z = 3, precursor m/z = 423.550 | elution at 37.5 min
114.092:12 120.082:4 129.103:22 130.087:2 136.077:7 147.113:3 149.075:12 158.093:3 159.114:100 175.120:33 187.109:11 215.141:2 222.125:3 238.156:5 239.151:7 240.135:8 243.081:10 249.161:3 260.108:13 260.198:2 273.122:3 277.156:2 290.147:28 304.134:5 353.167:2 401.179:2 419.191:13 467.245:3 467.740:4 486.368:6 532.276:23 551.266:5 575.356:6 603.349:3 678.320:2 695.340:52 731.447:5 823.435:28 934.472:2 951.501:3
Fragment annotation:
175.120 y1
290.147 y2
419.191 y3
532.276 y4
695.340 y5
823.435 y6
951.501 y7
187.109 b2
158.093 y1-NH3
273.122 y2-NH3
401.179 y3-H2O
678.320 y5-NH3
934.472 y7-NH3
467.245 y7-H2O^2
467.740 y7-NH3^2
159.114 a2
249.161 int. YL-CO
260.108 int. MQ
277.156 int. YL
551.266 int. MQKY
136.077 immonium Y
Candidate peptides:
- SVMQKYLEDR (0.99)
Formula: C54H89N15O18S
Matched intensity: 74%
Cleavages seen: 8 of 9
From protein: Beta-adrenergic receptor kinase 1 (GRK2, P25098)
Observed mass: 1267.628 Da
Stretches of unproven order: S1-V2

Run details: Taxonomy: Homo sapiens. The protease used was trypsin. Fragment ions were generated by HCD.